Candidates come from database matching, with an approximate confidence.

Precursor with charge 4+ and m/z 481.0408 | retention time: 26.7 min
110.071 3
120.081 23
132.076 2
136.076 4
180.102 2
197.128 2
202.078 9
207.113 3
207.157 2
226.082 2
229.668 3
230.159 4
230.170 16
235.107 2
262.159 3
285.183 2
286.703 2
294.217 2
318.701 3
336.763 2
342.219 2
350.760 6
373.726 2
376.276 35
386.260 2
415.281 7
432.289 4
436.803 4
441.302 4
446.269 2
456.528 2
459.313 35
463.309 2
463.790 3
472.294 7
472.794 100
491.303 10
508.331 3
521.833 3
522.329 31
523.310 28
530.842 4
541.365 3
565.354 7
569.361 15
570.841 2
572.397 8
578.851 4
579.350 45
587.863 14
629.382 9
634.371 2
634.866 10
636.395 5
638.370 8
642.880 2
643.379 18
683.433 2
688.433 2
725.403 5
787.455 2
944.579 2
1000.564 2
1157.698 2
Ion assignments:
ion	m/z
b4^2	472.794
b6^2	579.350
y2-CH4SO	459.313
y1	376.276
b5^2	522.329
y2	523.310
b7^2	643.379
whole tag	230.170
b7-NH3^2	634.866
y3-CH4SO	572.397
b3^2	415.281
b2^2	350.760
y3	636.395
y2-CH4SO^2	230.159
y3^2	318.701
b4-H2O^2	463.790
y2^2	262.159
b1^2	294.217
b6	1157.698
b4	944.579
y3-CH4SO^2	286.703
b6-NH3^2	570.841
b7-H2O^2	634.371
Best hit: (+229.16)-K(+229.16)IEDVNQLM(+15.99)K(+229.16), probability 99%
Formula: C76[13C]12H152N17[15N]3O24S | Theoretical neutral mass: 1920.1323 Da | Mass error: +0.9 ppm | Bond coverage: 9 of 9 | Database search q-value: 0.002 | Order not fixed by the main ion series: none

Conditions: Organism of origin: Chryseobacterium sp. P567. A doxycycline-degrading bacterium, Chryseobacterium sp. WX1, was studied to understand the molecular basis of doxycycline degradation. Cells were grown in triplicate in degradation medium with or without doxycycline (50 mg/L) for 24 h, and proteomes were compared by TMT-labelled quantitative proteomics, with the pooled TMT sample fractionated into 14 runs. Sample details: strain: WX1; material: cells; time: 24 h; medium: doxycycline degradation medium. The digestion used trypsin. The spectra come from Orbitrap Exploris 480, and fragmentation was by HCD.